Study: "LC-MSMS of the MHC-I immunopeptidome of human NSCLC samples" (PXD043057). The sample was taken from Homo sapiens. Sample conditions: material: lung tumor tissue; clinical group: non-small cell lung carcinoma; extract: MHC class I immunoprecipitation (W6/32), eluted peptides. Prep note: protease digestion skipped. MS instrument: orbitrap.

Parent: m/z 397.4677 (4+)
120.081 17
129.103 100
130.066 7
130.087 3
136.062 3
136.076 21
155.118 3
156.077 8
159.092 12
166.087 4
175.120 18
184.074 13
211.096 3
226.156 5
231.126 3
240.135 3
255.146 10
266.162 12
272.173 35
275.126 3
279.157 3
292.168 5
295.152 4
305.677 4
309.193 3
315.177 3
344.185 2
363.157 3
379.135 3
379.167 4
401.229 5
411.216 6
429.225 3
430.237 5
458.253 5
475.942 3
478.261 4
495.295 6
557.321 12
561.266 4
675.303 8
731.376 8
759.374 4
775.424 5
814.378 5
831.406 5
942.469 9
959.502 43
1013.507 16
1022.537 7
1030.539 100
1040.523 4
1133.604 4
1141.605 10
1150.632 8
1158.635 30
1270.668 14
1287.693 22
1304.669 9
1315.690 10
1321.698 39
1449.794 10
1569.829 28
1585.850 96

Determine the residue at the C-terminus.
R (arginine).

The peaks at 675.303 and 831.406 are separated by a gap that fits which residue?
gap=156.103; residue=arginine (R); residue mass=156.101

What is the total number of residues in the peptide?
12 residues long.

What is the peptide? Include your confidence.
#1 HKYKAKRNCWPR (0.99)

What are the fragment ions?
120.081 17 ?
129.103 100 ?
130.066 7 ?
130.087 3 ?
136.062 3 ?
136.076 21 Y immonium
155.118 3 ?
156.077 8 ?
159.092 12 W immonium
166.087 4 ?
175.120 18 y1
184.074 13 ?
211.096 3 ?
226.156 5 ?
231.126 3 ?
240.135 3 ?
255.146 10 y2-NH3
266.162 12 b2
272.173 35 y2
275.126 3 ?
279.157 3 ?
292.168 5 internal KY
295.152 4 ?
305.677 4 b5-H2O++
309.193 3 ?
315.177 3 ?
344.185 2 y8+++
363.157 3 ?
379.135 3 ?
379.167 4 ?
401.229 5 a3
411.216 6 b3-H2O
429.225 3 b3
430.237 5 ?
458.253 5 y3
475.942 3 ?
478.261 4 ?
495.295 6 ?
557.321 12 b4
561.266 4 y4
675.303 8 y5
731.376 8 ?
759.374 4 ?
775.424 5 ?
814.378 5 y6-NH3
831.406 5 y6
942.469 9 y7-NH3
959.502 43 y7
1013.507 16 y8-NH3
1022.537 7 ?
1030.539 100 y8
1040.523 4 ?
1133.604 4 ?
1141.605 10 y9-NH3
1150.632 8 ?
1158.635 30 y9
1270.668 14 ?
1287.693 22 a10
1304.669 9 y10-NH3
1315.690 10 b10
1321.698 39 y10
1449.794 10 y11
1569.829 28 ?
1585.850 96 ?

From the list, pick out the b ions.
b2, b3, b4 and b10.